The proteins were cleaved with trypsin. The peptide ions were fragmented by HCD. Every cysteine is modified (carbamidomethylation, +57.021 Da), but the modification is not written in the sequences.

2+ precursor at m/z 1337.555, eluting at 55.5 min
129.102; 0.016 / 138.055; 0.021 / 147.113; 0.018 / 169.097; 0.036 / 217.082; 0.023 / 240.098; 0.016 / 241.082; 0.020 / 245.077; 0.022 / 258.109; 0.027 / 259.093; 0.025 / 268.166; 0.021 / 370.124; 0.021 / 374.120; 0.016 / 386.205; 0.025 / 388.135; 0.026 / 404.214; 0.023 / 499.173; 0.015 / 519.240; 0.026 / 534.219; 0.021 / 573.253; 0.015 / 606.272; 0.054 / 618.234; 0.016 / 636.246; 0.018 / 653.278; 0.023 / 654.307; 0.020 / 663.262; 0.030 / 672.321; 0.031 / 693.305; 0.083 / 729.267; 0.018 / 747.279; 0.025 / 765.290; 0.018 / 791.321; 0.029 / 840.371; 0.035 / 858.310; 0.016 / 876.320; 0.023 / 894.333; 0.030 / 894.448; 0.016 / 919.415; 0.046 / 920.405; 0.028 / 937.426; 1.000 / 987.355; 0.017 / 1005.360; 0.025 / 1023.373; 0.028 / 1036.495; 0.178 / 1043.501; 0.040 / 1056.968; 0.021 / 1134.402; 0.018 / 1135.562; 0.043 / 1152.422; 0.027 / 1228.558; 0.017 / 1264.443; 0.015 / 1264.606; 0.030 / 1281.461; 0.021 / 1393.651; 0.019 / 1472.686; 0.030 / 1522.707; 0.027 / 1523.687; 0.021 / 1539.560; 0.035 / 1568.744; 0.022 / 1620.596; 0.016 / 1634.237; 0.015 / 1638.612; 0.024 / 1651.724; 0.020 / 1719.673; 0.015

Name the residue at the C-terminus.
K (lysine).

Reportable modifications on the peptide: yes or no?
No, nothing to report.

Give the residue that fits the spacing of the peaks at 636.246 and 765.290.
A difference of 129.044 is observed; it matches glutamate (E), residue mass 129.043.

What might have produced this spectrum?
1) SSTSGDTEEEEEEEVVPFSSDEQK	firm

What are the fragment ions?
937.426	y8
1036.495	y9
693.305	y6
606.272	y5
919.415	y8-H2O
1135.562	y10
840.371	y7
663.262	internal-PFSSDE
1264.606	y11
894.333	b9
920.405	y8-NH3
1023.373	b10
1152.422	b11
258.109	b3-H2O
388.135	internal-EEE
519.240	y4
747.279	b8-H2O
386.205	y3-H2O
259.093	internal-EE
1005.360	b10-H2O
1638.612	b15
876.320	b9-H2O
217.082	internal-DT
404.214	y3
245.077	internal-DE
1281.461	b12
534.219	internal-PFSSD
370.124	internal-EEE-H2O
1651.724	y14
241.082	internal-EE-H2O
1393.651	y12
147.113	y1
636.246	b7
1134.402	b11-H2O
765.290	b8
618.234	b7-H2O
1620.596	b15-H2O
129.102	y1-H2O
1719.673	b16-H2O